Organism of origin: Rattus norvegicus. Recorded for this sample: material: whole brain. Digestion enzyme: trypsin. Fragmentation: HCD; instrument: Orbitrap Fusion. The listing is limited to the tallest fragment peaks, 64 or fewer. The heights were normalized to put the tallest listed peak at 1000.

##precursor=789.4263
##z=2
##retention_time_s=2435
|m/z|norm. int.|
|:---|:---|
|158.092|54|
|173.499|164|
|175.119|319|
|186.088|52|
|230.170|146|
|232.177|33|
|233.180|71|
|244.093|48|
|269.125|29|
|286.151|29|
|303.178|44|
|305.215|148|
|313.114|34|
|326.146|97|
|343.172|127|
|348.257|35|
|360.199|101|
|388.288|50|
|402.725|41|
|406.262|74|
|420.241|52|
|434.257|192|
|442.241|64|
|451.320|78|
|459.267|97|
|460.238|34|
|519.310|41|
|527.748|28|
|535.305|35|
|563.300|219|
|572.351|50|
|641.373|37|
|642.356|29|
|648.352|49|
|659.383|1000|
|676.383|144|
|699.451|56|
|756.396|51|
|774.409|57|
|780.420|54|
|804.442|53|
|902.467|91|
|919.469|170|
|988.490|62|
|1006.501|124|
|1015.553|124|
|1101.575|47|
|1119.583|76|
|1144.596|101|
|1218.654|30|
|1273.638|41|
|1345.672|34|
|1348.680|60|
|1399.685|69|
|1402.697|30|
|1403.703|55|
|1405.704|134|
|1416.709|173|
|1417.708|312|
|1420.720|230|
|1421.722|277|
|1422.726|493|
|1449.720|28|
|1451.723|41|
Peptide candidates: {"[+304.2071]-EEIQDSLVGQR": "99%"}
Precursor mass error: -0.1 ppm; Intensity explained: 56%; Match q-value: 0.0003; Protein match: Serine/threonine-protein kinase MARK2 (Mark2, O08679); Location: 340-350; Protein's organism: Rattus norvegicus; Neutral mass: 1576.838 Da; Residues the ladder does not order: none
What each peak is: 158.09 is y1-NH3 | 175.12 is y1 | 186.09 is internal GQ | 244.09 is internal QD | 286.15 is y2-NH3 | 303.18 is y2 | 305.22 is whole tag | 343.17 is y3-NH3 | 360.20 is y3 | 406.26 is a1 | 434.26 is b1 | 442.24 is y4-NH3 | 459.27 is y4 | 535.31 is a2 | 563.30 is b2 | 572.35 is y5 | 641.37 is y6-H2O | 642.36 is y6-NH3 | 659.38 is y6 | 676.38 is b3 | 756.40 is y7-H2O | 774.41 is y7 | 780.42 is parent-H2O^2 | 804.44 is b4 | 902.47 is y8 | 919.47 is b5 | 988.49 is b6-H2O | 1006.50 is b6 | 1015.55 is y9 | 1101.58 is b7-H2O | 1119.58 is b7 | 1144.60 is y10 | 1218.65 is b8